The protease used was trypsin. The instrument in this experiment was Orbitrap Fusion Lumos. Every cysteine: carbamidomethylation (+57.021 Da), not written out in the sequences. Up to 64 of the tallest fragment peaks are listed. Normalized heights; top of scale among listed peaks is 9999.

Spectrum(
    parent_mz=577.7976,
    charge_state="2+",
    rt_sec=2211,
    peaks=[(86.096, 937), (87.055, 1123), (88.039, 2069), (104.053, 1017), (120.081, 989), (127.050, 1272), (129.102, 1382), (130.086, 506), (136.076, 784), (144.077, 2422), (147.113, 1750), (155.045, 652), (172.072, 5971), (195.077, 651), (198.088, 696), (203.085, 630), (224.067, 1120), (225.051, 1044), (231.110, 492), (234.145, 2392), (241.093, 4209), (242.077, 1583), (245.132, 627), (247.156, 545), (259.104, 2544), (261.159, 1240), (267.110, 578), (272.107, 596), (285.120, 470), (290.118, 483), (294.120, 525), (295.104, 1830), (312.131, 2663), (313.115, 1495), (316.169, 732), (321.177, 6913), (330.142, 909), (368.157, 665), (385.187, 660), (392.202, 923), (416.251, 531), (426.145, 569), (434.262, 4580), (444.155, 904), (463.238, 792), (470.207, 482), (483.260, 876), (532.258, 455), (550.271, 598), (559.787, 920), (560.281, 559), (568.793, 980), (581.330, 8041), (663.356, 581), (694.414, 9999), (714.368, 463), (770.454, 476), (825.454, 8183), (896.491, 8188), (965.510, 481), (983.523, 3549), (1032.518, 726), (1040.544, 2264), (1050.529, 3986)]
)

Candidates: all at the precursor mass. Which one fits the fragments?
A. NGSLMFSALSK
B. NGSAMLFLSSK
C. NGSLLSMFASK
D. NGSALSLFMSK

Candidate B: NGSAMLFLSSK.

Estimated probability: 0.99
Ion assignments: 694.414 = y6, 896.491 = y8, 825.454 = y7, 581.330 = y5, 321.177 = y3, 172.072 = b2, 434.262 = y4, 241.093 = b3-H2O, 983.523 = y9, 312.131 = b4-H2O, 259.104 = b3, 144.077 = a2, 234.145 = y2, 1040.544 = y10, 147.113 = y1, 242.077 = b3-NH3, 313.115 = b4-NH3, 129.102 = y1-H2O, 261.159 = internal LF, 87.055 = a1, 104.053 = immonium M, 120.081 = immonium F, 568.793 = prec-H2O 2+, 86.096 = immonium L/I, 392.202 = internal MLF, 330.142 = b4, 444.155 = b5-NH3, 483.260 = y9-H2O 2+, 463.238 = internal AMLF, 316.169 = internal AML, 155.045 = b2-NH3, 203.085 = internal AM, 245.132 = internal ML, 272.107 = internal SAM-H2O, 416.251 = y4-H2O, 130.086 = y1-NH3, 231.110 = a3, 290.118 = internal SAM, 965.510 = y9-H2O